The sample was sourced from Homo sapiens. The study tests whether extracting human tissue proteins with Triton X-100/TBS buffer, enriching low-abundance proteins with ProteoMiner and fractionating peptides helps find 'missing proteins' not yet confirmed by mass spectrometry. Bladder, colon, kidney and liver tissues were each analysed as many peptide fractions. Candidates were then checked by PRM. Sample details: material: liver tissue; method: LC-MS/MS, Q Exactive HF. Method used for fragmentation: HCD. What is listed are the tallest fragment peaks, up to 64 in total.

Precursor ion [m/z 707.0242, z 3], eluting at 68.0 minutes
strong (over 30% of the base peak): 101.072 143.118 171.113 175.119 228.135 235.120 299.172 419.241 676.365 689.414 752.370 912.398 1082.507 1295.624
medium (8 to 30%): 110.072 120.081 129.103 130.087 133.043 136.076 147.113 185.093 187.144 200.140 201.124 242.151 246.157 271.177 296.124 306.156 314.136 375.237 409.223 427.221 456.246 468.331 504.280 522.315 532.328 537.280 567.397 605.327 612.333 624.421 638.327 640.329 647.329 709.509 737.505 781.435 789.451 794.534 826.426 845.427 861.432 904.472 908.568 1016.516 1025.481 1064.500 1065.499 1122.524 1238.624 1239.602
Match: GLQVPSELGGVGLC[Carbamidomethyl]NTQYAR
Probability: 99%
Calculated monoisotopic mass: 2118.0528 Da
Error: -1.0 ppm
Explained intensity: 53%
Cleavages seen: 12 of 19
Order not shown by the fragments: G1-L2, V4-L8, G9-V11
Ions assigned: imm(Q) 101.072, imm(C(cam)) 133.043, imm(Y) 136.076, a2 143.118, b2 171.113, y1 175.119, internal-PS 185.093, internal-QV-CO 200.140, internal-QV 228.135, internal-LQ 242.151, y2 246.157, a3 271.177, internal-PSE-H2O 296.124, b3 299.172, internal-PSE 314.136, y3 409.223, internal-PSEL 427.221, y4 537.280, y5 638.327, y6 752.370, y7 912.398, y8 1025.481, y9-H2O 1064.500, y9-H2O isotope 1065.499, y9 1082.507, y12 1295.624
Likely also present: RVLVVGLGNSGC[Carbamidomethyl]DIATELSR, charge 3, m/z 706.04; its peaks: y3 375.237, b4 468.331, y4 504.280, b5 567.397, y5 605.327, b6 624.421, y6 676.365, b7 737.505, y7 789.451, y8 904.472, b9 908.568